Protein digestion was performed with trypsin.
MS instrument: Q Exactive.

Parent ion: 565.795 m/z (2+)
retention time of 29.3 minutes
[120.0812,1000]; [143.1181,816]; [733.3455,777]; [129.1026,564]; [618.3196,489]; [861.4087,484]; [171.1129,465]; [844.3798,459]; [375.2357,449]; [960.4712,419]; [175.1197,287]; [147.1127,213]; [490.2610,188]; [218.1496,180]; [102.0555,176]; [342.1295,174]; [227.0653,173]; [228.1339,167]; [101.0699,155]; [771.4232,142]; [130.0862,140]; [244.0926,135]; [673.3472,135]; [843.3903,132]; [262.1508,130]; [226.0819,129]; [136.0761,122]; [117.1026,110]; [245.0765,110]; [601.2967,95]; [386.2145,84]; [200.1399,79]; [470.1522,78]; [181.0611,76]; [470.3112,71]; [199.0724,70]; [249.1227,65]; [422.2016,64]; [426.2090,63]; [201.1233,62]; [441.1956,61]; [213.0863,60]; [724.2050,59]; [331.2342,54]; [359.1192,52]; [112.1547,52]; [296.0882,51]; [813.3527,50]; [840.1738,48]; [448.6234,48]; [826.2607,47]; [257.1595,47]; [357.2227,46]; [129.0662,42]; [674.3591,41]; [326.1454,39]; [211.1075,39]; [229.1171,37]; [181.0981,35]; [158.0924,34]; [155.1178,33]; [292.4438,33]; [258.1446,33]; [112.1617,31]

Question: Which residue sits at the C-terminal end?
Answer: The residue is arginine (R).

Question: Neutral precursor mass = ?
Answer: 1129.575 Da, where the mass equals 2 times (m/z − 1.00728).

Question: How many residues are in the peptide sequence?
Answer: Residues: 10.

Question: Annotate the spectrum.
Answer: {"101.0699": "imm. Q", "143.1181": "a2", "158.0924": "y1-17", "171.1129": "b2", "175.1197": "y1", "200.1399": "int. VQ-28", "201.1233": "int. LS", "228.1339": "int. VQ", "229.1171": "int. DL", "244.0926": "int. QD", "262.1508": "y2", "357.2227": "y3-18", "359.1192": "int. DQD", "375.2357": "y3", "422.2016": "y7-18(2+)", "490.2610": "y4", "601.2967": "y5-17", "618.3196": "y5", "733.3455": "y6", "843.3903": "y7-18", "844.3798": "y7-17", "861.4087": "y7", "960.4712": "y8"}

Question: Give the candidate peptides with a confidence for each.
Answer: GIVQDQDLSR
Assignment confidence: 99%

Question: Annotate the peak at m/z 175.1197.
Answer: Ion y1 is the peak at m/z 175.1197: the last residue (R), charge 1+.

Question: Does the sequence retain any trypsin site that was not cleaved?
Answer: The peptide contains none.

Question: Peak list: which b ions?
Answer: b2.

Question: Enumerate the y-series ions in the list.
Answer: y1, y2, y3, y4, y5, y6, y7 and y8.